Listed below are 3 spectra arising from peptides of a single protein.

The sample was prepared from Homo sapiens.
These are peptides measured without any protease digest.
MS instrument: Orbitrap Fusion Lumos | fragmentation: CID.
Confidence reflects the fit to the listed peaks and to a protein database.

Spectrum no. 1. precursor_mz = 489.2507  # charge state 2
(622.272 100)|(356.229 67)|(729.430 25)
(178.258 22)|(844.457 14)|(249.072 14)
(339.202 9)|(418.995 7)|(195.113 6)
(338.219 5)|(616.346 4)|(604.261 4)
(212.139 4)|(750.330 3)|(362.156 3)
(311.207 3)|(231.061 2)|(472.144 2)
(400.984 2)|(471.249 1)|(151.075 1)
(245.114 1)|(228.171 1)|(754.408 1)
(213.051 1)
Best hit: KVQPYLDD, 99%
Marked peaks: y5 (622.27), b3 (356.23), b6 (729.43), b7 (844.46), y2 (249.07), b3-NH3 (339.20), b3-H2O (338.22), b5 (616.35), y5-H2O (604.26), y6 (750.33), y3 (362.16), y2-H2O (231.06), b2 (228.17)

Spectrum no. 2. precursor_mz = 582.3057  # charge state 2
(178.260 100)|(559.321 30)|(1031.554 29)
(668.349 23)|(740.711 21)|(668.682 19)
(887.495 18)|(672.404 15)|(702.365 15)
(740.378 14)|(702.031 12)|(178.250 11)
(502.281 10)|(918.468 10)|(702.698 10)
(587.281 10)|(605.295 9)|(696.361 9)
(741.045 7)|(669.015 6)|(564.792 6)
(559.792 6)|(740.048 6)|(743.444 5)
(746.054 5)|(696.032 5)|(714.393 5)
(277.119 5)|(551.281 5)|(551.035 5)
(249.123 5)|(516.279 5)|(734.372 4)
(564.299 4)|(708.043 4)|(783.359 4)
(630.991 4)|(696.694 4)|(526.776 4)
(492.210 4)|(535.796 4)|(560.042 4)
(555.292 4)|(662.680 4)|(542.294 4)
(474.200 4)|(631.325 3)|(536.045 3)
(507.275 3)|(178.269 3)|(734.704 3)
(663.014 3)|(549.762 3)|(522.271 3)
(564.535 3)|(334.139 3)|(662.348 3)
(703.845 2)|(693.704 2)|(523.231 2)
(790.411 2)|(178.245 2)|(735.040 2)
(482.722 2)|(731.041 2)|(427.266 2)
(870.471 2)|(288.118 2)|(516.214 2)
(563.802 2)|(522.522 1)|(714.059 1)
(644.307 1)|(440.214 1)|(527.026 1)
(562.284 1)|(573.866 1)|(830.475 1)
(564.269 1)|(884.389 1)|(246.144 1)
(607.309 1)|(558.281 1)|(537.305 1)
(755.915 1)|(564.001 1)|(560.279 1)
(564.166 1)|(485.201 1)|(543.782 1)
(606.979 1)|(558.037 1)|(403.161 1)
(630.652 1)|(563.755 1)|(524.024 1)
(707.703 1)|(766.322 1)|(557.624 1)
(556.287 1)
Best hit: FEGSALGKQLN, 99%
Marked peaks: y5 (559.32), b10 (1031.55), y9 (887.50), y6 (672.40), b9 (918.47), b6-H2O (587.28), b6 (605.30), y7 (743.44), b2 (277.12), a2 (249.12), b10 2+ (516.28), b5 (492.21), y5-NH3 (542.29), b5-H2O (474.20), b10-H2O 2+ (507.28), b3 (334.14), b8 (790.41), LGKQ internal (427.27), y9-NH3 (870.47), b7-H2O (644.31), y8 (830.48), y2 (246.14), b4-H2O (403.16)

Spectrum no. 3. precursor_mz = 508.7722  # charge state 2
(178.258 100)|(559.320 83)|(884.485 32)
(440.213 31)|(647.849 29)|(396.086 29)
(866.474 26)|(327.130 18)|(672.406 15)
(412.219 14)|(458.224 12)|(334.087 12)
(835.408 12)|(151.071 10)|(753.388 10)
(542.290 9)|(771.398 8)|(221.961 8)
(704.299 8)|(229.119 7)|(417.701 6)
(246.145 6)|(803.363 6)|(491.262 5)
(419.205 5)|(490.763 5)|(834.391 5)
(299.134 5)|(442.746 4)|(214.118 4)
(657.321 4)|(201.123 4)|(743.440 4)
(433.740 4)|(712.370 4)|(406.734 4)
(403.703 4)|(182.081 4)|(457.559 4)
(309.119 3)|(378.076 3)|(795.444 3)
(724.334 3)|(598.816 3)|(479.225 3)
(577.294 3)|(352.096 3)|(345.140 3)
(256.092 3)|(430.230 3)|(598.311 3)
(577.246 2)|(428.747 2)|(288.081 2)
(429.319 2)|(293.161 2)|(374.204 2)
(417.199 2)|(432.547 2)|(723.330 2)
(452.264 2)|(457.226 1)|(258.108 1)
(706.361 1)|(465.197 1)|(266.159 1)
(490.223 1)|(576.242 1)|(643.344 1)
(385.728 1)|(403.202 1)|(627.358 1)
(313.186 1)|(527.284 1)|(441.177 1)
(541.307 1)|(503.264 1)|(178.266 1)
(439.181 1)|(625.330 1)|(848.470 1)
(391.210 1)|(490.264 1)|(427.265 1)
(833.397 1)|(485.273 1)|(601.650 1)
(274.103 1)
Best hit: EGSALGKQLN, 99%
Marked peaks: y5 (559.32), b9 (884.49), b5-H2O (440.21), b9-H2O (866.47), b4-H2O (327.13), y6 (672.41), b5 (458.22), b8-H2O (753.39), y5-NH3 (542.29), b8 (771.40), y2-NH3 (229.12), y2 (246.15), b9 2+ (442.75), y7 (743.44), b9-H2O 2+ (433.74), y8-H2O 2+ (406.73), b4 (345.14), b3-H2O (256.09), a5 (430.23), y3 (374.20), b7 (643.34), b7-H2O (625.33), LGKQ internal (427.27), y4-NH3 (485.27), b3 (274.10)

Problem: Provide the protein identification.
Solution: Apolipoprotein A-I (APOA1, P02647).

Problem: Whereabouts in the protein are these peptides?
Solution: FEGSALGKQLN (57-67), EGSALGKQLN (58-67), KVQPYLDD (120-127).

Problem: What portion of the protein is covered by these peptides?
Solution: The coverage comes to 19 of 267 residues, or 7%.